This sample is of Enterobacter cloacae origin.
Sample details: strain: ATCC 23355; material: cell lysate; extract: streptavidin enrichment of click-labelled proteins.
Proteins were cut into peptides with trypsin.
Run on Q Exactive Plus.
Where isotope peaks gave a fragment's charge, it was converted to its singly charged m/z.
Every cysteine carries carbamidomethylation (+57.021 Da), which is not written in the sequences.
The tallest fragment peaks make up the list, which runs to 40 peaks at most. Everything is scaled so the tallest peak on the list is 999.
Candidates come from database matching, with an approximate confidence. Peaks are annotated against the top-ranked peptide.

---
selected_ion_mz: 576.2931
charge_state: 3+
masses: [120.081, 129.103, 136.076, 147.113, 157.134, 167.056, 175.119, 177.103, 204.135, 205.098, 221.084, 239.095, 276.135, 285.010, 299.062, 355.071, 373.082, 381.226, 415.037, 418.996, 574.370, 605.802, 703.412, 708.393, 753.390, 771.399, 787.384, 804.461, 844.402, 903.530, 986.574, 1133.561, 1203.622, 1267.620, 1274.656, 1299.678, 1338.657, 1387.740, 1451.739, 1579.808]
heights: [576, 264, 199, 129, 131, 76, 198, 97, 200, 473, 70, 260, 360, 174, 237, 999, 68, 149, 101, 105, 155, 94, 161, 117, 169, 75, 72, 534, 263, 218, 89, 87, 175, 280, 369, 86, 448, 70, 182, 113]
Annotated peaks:
- y1 +R, 175.12
- y5, 574.37
- y6 +E, 703.41
- y7 +T, 804.46
- y8 +V, 903.53
- y10^2 +CM[Oxidation], 605.80
- y11 +G, 1267.62
- y12 +A, 1338.66
- y13 +I, 1451.74
- y15 +GA, 1579.81
- b2 +FG, 205.10
- b3 +A, 276.14
- y11-64, 1203.62
- y12-64, 1274.66
- y13-64, 1387.74
- a2, 177.10
- immonium F, 120.08
First choice: FGAIAGCM[Oxidation]VTEGTIKR
Match confidence: very high, 99%
Mods: oxidation on M8
Chemical formula: C73H123N21O23S2
Calculated monoisotopic mass: 1725.8542 Da
Error: +1.9 ppm
Observed mass: 1725.857 Da